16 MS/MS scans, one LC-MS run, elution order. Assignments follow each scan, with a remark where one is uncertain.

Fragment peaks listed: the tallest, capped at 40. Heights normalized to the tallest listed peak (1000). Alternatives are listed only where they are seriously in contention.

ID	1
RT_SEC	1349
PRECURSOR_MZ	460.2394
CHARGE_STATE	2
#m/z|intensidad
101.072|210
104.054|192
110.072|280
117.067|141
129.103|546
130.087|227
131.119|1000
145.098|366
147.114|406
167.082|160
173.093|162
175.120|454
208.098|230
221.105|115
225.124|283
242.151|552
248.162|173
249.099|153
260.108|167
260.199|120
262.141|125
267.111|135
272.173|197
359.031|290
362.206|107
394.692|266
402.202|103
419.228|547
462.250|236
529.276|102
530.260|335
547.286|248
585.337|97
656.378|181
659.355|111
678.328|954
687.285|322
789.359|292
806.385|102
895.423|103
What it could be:
* LQMQGNTK, 99%
Identified fragments:
y6: 678.328
b2: 242.151
y4: 419.228
y1-H2O: 129.103
y1: 147.114
y5-NH3: 530.260
y7-NH3: 789.359
b2-NH3: 225.124
y7-H2O^2: 394.692
y5: 547.286
y1-NH3: 130.087
imm. Q: 101.072
imm. M: 104.054
y2: 248.162
internal-QM: 260.108
y3: 362.206
y4-NH3: 402.202
y5-H2O: 529.276
y7: 806.385

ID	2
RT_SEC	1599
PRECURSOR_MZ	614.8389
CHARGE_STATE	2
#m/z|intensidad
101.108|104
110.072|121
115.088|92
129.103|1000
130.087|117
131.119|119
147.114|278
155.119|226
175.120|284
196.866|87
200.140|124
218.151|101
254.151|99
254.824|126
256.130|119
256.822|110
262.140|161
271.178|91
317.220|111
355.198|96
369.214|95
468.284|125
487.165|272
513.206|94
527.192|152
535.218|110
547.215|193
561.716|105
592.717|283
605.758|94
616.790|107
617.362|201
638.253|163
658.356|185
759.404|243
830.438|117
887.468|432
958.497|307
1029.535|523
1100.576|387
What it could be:
* KAAAGATGPELSR, 99%
Identified fragments:
y11: 1029.535
y9: 887.468
y12: 1100.576
y10: 958.497
y1: 175.120
y7: 759.404
y6: 658.356
b2: 200.140
internal-TGP: 256.130
y8: 830.438
a1: 101.108
b3-NH3: 254.151
b3: 271.178

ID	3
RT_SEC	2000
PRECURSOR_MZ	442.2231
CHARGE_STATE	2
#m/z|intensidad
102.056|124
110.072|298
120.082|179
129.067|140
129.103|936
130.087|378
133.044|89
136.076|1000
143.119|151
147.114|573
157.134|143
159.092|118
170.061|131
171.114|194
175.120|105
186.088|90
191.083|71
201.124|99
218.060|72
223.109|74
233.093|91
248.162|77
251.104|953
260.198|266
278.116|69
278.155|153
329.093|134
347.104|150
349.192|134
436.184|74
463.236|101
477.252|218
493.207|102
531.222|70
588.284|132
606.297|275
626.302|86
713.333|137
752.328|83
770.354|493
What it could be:
* LGSYNAMK, 99%
Identified fragments:
imm. Y: 136.076
internal-SY: 251.104
y1-H2O: 129.103
y1: 147.114
y7: 770.354
y1-NH3: 130.087
b6: 606.297
b2: 171.114
y2: 278.155
a2: 143.119
y6: 713.333
y3: 349.192
b6-H2O: 588.284
y4: 463.236
internal-SY-H2O: 233.093
internal-NA: 186.088
y5: 626.302
internal-SY-CO: 223.109
internal-SYNA: 436.184
internal-YN: 278.116

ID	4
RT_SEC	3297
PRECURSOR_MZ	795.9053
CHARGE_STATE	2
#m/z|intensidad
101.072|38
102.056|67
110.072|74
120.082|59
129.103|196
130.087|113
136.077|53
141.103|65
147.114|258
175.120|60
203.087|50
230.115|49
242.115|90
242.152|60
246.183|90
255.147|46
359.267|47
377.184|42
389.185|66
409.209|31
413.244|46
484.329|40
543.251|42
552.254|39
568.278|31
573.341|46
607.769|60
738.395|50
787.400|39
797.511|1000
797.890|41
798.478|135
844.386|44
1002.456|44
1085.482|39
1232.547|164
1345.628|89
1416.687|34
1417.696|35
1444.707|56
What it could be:
* DRDISQESATELVK, 99%
Identified fragments:
y1: 147.114
y1-H2O: 129.103
b11: 1232.547
y1-NH3: 130.087
y2: 246.183
b12: 1345.628
imm. E: 102.056
b11-H2O^2: 607.769
b13: 1444.707
y13^2: 738.395
y3: 359.267
b7: 844.386
b9: 1002.456
b10-H2O^2: 543.251
parent-NH3^2: 787.400
b10^2: 552.254
imm. Q: 101.072

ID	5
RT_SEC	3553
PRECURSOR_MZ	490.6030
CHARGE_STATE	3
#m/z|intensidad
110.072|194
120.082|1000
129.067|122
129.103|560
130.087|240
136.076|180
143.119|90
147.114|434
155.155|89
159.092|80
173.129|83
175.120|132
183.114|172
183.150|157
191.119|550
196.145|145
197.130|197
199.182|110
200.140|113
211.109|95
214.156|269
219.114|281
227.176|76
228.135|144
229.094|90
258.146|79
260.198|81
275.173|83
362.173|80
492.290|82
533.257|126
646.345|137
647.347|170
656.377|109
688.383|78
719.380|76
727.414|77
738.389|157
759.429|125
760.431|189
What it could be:
* LNNLNNVHQYLK, 90%
Identified fragments:
y1-H2O: 129.103
y1: 147.114
y1-NH3: 130.087
imm. H: 110.072
imm. Y: 136.076
b2: 228.135
a2: 200.140
b2-NH3: 211.109
y2: 260.198
y5: 688.383

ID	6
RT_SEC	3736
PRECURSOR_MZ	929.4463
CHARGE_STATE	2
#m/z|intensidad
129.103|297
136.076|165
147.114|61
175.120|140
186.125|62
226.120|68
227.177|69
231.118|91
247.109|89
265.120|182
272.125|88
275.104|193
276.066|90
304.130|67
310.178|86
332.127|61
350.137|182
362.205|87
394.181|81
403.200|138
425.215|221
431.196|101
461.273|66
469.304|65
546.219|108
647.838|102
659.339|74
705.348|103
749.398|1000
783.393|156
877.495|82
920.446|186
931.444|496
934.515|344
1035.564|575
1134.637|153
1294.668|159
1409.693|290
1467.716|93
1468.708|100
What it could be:
* EYGVDC(cam)VTGKPQVSYR, 99%
Identified fragments:
y6: 749.398
y9: 1035.564
y8: 934.515
y12: 1409.693
y3: 425.215
b2-H2O: 275.104
parent-H2O^2: 920.446
a2: 265.120
b3: 350.137
imm. Y: 136.076
y11: 1294.668
y14^2: 783.393
y10: 1134.637
y1: 175.120
b5-H2O: 546.219
y12^2: 705.348
y11^2: 647.838
b4-H2O: 431.196
internal-DC(cam): 276.066
internal-GVD: 272.125
y7: 877.495
internal-PQ: 226.120
internal-GK: 186.125
b3-H2O: 332.127

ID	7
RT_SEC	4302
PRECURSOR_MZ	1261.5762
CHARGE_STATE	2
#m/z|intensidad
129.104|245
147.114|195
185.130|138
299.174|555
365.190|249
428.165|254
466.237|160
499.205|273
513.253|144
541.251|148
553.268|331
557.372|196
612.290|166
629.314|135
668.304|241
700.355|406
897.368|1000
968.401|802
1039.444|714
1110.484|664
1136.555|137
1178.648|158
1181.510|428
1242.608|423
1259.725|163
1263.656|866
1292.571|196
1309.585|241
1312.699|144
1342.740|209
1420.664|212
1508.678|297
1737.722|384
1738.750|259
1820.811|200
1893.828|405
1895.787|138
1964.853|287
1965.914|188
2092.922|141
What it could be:
* LANMGAAGVNDAQQAAAAGGDDSTSMK, 99%
Identified fragments:
y9: 897.368
y10: 968.401
y11: 1039.444
y12: 1110.484
b3: 299.174
y13: 1181.510
y20: 1893.828
y5: 553.268
y16: 1508.678
y21: 1964.853
y3: 365.190
y1-H2O: 129.104
y6: 668.304
y14: 1309.585
y14-NH3: 1292.571
y1: 147.114
b7-NH3: 612.290
y4: 466.237
b6-NH3: 541.251
y23: 2092.922
b2: 185.130
b7: 629.314

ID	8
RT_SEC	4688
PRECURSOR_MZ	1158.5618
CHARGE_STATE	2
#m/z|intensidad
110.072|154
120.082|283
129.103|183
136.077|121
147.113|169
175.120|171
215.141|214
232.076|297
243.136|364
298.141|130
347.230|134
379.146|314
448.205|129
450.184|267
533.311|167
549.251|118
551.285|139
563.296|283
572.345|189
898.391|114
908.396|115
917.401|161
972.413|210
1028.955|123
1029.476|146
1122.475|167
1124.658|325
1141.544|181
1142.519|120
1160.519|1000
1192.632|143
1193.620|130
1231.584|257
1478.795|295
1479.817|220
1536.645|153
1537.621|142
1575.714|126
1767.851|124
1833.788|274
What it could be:
* AC(cam)FAVC(cam)EPKDELQHEEILK, 90%
Identified fragments:
b3: 379.146
b2: 232.076
y12: 1478.795
imm. F: 120.082
b4: 450.184
b16^2: 972.413
y1-H2O: 129.103
y1: 147.113
imm. H: 110.072
y14: 1767.851
b17^2: 1028.955
b5: 549.251

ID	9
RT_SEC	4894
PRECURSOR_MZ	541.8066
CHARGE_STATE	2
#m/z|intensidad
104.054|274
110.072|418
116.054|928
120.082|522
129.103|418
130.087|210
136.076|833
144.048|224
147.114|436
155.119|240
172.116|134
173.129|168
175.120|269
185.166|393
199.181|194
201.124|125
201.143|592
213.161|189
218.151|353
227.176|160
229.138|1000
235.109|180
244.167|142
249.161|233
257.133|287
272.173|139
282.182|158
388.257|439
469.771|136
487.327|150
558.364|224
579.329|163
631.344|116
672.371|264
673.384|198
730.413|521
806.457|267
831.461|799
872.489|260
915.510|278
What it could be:
* LYNIYQLR, 90%
Identified fragments:
imm. Y: 136.076
y1: 175.120
y6: 806.457
a2: 249.161
y4: 579.329

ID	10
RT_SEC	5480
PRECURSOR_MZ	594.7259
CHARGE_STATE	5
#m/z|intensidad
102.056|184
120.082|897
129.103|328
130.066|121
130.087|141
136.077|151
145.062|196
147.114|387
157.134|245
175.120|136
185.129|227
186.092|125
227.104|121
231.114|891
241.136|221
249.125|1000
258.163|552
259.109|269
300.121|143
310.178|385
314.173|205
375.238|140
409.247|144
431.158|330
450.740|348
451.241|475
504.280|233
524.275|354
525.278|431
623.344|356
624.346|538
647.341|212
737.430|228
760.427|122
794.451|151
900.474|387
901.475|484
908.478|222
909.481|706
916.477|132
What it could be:
* KAHEHGFKPLELNIKDPVPSDIEISR, 60%
Identified fragments:
imm. F: 120.082
y4: 504.280
imm. E: 102.056
y3: 375.238
y1: 175.120
y8: 916.477

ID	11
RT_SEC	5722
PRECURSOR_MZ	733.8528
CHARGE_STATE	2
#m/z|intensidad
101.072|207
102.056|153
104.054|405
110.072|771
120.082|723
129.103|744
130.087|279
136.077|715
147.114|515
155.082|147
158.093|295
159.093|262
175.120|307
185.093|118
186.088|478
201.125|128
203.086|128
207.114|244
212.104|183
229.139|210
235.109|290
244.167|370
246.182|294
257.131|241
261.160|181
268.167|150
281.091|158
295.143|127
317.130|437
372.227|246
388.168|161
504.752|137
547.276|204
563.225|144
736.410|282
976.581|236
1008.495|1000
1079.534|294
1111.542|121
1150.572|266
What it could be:
* NAMAAPFEQAFNR, 90%
Identified fragments:
y8: 1008.495
imm. F: 120.082
b2: 186.088
b3: 317.130
imm. M: 104.054
y1: 175.120
a2: 158.093
y9: 1079.534
y10: 1150.572
imm. Q: 101.072
b4: 388.168
imm. E: 102.056
y8^2: 504.752

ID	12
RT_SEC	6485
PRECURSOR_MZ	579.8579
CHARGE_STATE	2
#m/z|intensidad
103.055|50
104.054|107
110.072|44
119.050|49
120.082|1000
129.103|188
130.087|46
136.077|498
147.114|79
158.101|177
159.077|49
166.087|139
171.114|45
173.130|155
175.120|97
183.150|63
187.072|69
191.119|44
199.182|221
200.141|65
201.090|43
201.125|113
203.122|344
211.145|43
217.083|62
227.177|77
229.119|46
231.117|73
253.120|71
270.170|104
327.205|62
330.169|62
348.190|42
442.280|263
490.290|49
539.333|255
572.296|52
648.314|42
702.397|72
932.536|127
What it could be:
* ILSELIEITK, 90%
Identified fragments:
a2: 199.182
y1-H2O: 129.103
y8: 932.536
y1: 147.114
b2: 227.177
y4: 490.290
y1-NH3: 130.087

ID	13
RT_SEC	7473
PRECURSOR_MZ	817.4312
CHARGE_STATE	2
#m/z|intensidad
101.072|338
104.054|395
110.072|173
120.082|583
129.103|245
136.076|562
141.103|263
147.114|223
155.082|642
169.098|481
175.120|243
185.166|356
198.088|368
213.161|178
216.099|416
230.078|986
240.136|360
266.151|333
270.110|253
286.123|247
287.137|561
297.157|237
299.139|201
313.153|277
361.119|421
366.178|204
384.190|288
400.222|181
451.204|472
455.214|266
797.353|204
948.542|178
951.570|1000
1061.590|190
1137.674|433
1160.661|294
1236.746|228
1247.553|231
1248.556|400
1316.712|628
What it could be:
* DNMIVDTNLISSAIK, 90%
Identified fragments:
b2: 230.078
b3: 361.119
imm. M: 104.054
y11: 1160.661
y1-H2O: 129.103
y1: 147.114
y10: 1061.590

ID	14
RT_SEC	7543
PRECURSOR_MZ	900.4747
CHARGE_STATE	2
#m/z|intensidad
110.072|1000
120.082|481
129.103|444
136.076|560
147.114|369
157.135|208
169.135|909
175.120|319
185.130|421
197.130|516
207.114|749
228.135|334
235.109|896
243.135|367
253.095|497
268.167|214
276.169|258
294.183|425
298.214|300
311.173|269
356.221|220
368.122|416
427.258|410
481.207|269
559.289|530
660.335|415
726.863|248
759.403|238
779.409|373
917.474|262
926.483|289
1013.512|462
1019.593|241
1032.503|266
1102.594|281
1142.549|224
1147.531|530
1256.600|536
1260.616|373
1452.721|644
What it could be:
* HDDLNSVTAGALAGALFK, 90%
Identified fragments:
imm. H: 110.072
b2: 253.095
imm. F: 120.082
y1-H2O: 129.103
y2: 294.183
b3: 368.122
y1: 147.114
b4: 481.207
y11: 1019.593
Looks chimeric with: ALLELLDDSAVTPGETR/2 at m/z 900.47, with y1 175.120, b2 185.130, y2 276.169, b3 298.214, b4 427.258, y5 559.289, y6 660.335, y7 759.403, y9 917.474, y10 1032.503, y11 1147.531, y12 1260.616

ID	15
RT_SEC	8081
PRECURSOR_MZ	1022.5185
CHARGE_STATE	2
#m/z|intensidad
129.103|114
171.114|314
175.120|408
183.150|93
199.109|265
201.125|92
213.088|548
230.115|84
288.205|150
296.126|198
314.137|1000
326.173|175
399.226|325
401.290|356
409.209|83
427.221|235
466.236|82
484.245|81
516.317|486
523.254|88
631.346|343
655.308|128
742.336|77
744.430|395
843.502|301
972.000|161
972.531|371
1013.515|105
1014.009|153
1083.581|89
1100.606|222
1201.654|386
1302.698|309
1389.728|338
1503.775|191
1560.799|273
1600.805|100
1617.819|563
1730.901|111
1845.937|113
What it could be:
* TPDLGGNSTTQEVIDDIIR, 99%
Identified fragments:
b3: 314.137
y15: 1617.819
internal-PD: 213.088
y4: 516.317
y1: 175.120
y6: 744.430
y10: 1201.654
y3: 401.290
y5: 631.346
y12: 1389.728
a4: 399.226
a2: 171.114
y11: 1302.698
y7: 843.502
y14: 1560.799
b2: 199.109
b4: 427.221
y9: 1100.606
b3-H2O: 296.126
y13: 1503.775
internal-PDL: 326.173
y18^2: 972.000
parent-NH3^2: 1014.009
y2: 288.205
b7: 655.308
y17: 1845.937
y16: 1730.901
parent-H2O^2: 1013.515
y15-NH3: 1600.805
y9-NH3: 1083.581
b6-H2O: 523.254
internal-TQ: 230.115
b4-H2O: 409.209
b5-H2O: 466.236
b5: 484.245
b8: 742.336

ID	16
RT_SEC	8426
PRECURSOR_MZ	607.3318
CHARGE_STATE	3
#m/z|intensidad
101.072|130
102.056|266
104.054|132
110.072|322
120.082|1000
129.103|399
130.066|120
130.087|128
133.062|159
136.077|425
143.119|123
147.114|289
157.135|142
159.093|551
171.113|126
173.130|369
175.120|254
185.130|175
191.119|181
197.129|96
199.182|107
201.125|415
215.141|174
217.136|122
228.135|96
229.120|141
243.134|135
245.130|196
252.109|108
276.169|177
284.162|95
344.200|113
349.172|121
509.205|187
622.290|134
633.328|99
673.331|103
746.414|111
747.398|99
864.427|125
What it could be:
* NHLLEIAPWIEIDTR, 90%
Identified fragments:
imm. W: 159.093
imm. H: 110.072
imm. E: 102.056
y1: 175.120
y2: 276.169
y6: 746.414
b2: 252.109
y5: 633.328

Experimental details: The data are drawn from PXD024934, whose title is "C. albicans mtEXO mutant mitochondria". Sample source (organism): Candida albicans. Sample details: material: isolated mitochondria; extract: FASP trypsin digest. Proteins were proteolysed with trypsin. MS/MS on LTQ Orbitrap Elite, fragmentation by HCD.